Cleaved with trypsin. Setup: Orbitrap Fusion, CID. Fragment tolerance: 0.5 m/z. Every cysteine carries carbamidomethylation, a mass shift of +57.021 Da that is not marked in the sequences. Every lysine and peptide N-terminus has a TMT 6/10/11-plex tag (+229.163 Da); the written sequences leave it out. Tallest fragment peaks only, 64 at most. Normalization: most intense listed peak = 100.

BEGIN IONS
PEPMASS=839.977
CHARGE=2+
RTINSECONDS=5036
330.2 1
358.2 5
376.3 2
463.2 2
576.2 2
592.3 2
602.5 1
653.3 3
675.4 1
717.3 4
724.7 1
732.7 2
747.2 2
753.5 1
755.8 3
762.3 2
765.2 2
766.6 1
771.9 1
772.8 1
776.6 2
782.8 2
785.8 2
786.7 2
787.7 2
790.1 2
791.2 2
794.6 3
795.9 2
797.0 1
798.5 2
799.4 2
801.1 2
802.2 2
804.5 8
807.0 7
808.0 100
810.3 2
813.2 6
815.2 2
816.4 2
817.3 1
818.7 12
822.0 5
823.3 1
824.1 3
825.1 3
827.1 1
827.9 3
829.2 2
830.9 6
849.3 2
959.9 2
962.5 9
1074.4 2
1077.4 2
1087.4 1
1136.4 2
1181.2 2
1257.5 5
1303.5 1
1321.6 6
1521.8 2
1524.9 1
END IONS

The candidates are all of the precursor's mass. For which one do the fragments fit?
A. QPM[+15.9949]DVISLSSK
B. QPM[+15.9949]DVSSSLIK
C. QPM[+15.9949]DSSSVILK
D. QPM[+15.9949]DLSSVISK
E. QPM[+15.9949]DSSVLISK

Option D. Count of matched b and y ions: 10 for A, 10 for B, 9 for C, 13 for D and 11 for E.

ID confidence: 99%
Assigned peaks: y(7) (962.5), p-H2O(2+) (830.9), b(5)-NH3 (813.2), y(10) (1321.6), b(4) (717.3), y(3) (576.2), y(8) (1077.4)